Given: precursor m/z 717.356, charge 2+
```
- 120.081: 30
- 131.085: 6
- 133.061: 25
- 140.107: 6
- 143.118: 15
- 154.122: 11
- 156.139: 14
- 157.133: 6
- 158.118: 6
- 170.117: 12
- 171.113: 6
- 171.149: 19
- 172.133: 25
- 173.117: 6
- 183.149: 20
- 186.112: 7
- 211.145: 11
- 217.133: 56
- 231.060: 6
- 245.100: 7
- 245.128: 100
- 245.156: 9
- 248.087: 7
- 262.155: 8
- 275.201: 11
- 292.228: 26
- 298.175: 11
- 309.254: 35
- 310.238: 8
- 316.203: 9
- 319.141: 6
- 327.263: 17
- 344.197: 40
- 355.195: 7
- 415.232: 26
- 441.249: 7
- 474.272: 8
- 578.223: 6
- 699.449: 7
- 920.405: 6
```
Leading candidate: AVPFVPISGFNGDN, 85% or other, 15%
Mods: none | Formula: C66H96N16O20 | Cleavages seen: 5 of 13 | Precursor neutral mass: 1432.697 Da
What each peak is:
133.061,y1 +N
248.087,y2 +D
920.405,y9
171.113,b2 +AV
415.232,b4 +PF
231.060,y2-NH3
143.118,a2
120.081,imm. F

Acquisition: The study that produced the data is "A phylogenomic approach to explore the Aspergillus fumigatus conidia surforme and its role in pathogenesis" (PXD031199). The digesting enzyme was trypsin. Tandem mass spectra were obtained on Q Exactive HF.